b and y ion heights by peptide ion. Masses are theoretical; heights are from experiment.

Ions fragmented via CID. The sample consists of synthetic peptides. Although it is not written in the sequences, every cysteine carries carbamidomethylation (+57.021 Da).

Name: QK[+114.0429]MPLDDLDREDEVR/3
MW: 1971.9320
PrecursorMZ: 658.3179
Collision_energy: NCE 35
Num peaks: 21
274.19 23 y2
371.20 2 b2
402.20 13 y6^2
403.23 7 y3
459.72 1 y7^2
502.24 2 b3
516.26 23 y8^2
518.26 2 y4
573.77 30 y9^2
585.78 2 b9^2
599.30 2 b4
631.29 10 y10^2
647.30 1 y5
687.83 3 y11^2
728.35 1 b11^2
736.35 100 y12^2
785.86 3 b12^2
801.88 64 y13^2
803.40 2 y6
827.41 2 b6
850.38 8 b13^2

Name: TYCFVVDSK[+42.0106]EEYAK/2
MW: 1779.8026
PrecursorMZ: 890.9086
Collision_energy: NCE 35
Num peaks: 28
265.12 2 b2
381.21 12 y3
425.15 8 b3
506.24 5 y8^2
510.26 10 y4
572.22 7 b4
636.28 2 b10^2
639.30 16 y5
671.29 29 b5
678.84 2 y11^2
700.81 1 b11^2
758.85 52 y12^2
770.35 26 b6
809.40 16 y6
817.86 2 b13^2
840.38 2 y13^2
896.44 10 y7
972.41 5 b8
1011.46 96 y8
1110.53 100 y9
1142.52 7 b9
1209.60 36 y10
1271.56 9 b10
1356.67 22 y11
1400.60 12 b11
1516.70 8 y12
1563.67 8 b12
1634.70 11 b13

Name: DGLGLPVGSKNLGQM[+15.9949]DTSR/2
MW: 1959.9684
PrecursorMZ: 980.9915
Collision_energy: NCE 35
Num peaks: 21
343.16 4 b4
363.20 9 y3
456.25 4 b5
478.23 2 y4
625.26 2 y5
652.37 2 b7
655.31 4 y12^2
753.32 75 y6
810.34 19 y7
838.43 8 y16^2
894.97 4 y17^2
923.43 100 y8
924.51 11 b10
1037.47 15 y9
1038.56 8 b11
1151.64 4 b12
1165.56 6 y10
1252.59 6 y11
1309.62 21 y12
1505.74 40 y14
1598.78 6 b16

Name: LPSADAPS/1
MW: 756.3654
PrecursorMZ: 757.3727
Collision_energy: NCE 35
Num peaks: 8
274.14 2 y3
298.18 2 b3
369.21 4 b4
484.24 23 b5
547.24 2 y6
555.28 100 b6
644.29 5 y7
652.33 3 b7

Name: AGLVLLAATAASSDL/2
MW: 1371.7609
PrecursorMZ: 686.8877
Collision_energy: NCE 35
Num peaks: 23
242.15 4 b3
247.13 6 y2
334.16 4 y3
341.22 7 b4
421.19 18 y4
454.30 16 b5
492.23 19 y5
563.27 28 y6
567.39 47 b6
638.42 44 b7
664.31 100 y7
709.46 45 b8
735.35 39 y8
806.39 52 y9
810.51 19 b9
881.55 11 b10
919.47 23 y10
952.58 37 b11
1032.56 18 y11
1039.61 11 b12
1126.65 4 b13
1131.63 3 y12
1241.67 10 b14

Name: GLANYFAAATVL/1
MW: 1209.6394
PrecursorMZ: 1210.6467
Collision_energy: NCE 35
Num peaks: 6
692.40 7 y7
737.36 3 b7
808.40 10 b8
879.44 37 b9
980.48 23 b10
1079.55 100 b11